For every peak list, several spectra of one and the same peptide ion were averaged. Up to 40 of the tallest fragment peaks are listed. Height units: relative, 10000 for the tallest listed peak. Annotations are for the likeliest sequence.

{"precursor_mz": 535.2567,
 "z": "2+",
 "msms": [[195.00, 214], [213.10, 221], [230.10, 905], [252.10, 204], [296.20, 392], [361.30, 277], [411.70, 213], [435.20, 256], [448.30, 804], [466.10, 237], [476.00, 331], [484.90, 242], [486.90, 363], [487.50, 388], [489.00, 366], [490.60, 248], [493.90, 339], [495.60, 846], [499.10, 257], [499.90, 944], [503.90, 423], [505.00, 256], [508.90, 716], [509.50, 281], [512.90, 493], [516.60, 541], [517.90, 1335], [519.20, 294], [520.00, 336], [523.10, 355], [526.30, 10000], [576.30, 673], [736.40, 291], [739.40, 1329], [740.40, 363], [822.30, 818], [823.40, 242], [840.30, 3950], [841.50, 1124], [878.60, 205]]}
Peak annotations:
ion	m/z
b2-NH3	213.10
b2	230.10
y3	448.30
y7++	484.90
p-H2O++	526.30
y4	576.30
y5	739.40
y5 iso1	740.40
y6-H2O	822.30
y6	840.30
Best hit: TQTYQSWR
Assignment confidence: firm, 99%
PTMs: none; Monoisotopic mass: 1068.4989 Da; Matched intensity: 60%; Source protein: Protein sco1 (sco1, O42899)

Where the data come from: Species of origin: Schizosaccharomyces pombe. Fragmentation was done with CID. Fragment tolerance: 0.5 m/z.